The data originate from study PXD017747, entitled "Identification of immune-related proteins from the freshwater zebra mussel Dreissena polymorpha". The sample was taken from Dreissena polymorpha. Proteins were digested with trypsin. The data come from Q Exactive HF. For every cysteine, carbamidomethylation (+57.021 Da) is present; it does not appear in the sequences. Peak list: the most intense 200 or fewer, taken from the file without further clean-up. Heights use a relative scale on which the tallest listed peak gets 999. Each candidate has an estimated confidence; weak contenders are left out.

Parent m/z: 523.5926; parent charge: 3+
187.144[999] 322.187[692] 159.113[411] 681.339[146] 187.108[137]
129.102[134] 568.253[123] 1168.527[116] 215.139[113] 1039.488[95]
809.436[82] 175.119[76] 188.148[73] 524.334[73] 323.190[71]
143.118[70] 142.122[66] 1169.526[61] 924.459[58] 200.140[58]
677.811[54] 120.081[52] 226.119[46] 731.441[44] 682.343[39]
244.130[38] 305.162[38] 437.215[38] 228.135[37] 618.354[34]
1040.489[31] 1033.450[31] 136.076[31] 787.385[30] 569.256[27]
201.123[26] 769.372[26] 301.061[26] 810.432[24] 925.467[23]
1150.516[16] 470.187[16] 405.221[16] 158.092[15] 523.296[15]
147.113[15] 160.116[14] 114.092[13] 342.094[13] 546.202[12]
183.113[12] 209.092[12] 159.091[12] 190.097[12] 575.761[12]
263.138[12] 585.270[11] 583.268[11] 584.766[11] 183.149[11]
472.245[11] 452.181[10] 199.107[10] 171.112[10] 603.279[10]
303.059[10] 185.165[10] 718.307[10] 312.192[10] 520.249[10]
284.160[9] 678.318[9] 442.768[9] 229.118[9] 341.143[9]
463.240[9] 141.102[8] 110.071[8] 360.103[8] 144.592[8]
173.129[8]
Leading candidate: TISVEDDKIMDFR (0.99)
Modified residues: none | Molecular formula: C67H109N17O24S | Monoisotopic mass: 1567.7552 Da | Precursor mass error: +0.5 ppm | Protein: Aldose 1-epimerase (DPMN_086920, A0A9D4KT75) | Location: 218-230 | Organism: Dreissena polymorpha | Measured neutral mass: 1567.756 Da | Stretches of unproven order: T1-I2, S3-V4
Assignments: 175.119 y1+, 322.187 y2+, 437.215 y3+, 568.253 y4+, 681.339 y5+, 809.436 y6+, 405.221 y6++, 924.459 y7+, 1039.488 y8+, 520.249 y8++, 1168.527 y9+, 584.766 y9++, 677.811 y11++, 215.139 b2+, 158.092 y1-NH3+, 305.162 y2-NH3+, 1150.516 y9-H2O+, 575.761 y9-H2O++, 284.160 b3-H2O+, 187.144 a2+, 159.113 internal SV-CO, 173.129 internal IS-CO, 183.113 internal IS-H2O, 187.108 internal SV, 201.123 internal IS, 229.118 internal VE, 244.130 internal DK, 342.094 internal EDD-H2O, 360.103 internal EDD, 120.081 immonium F, 160.116 internal SV-CO isotope, 188.148 a2+ isotope, 323.190 y2+ isotope, 569.256 y4+ isotope, 585.270 y9++ isotope, 678.318 y11++ isotope, 682.343 y5+ isotope, 810.432 y6+ isotope, 925.467 y7+ isotope, 1040.489 y8+ isotope, 1169.526 y9+ isotope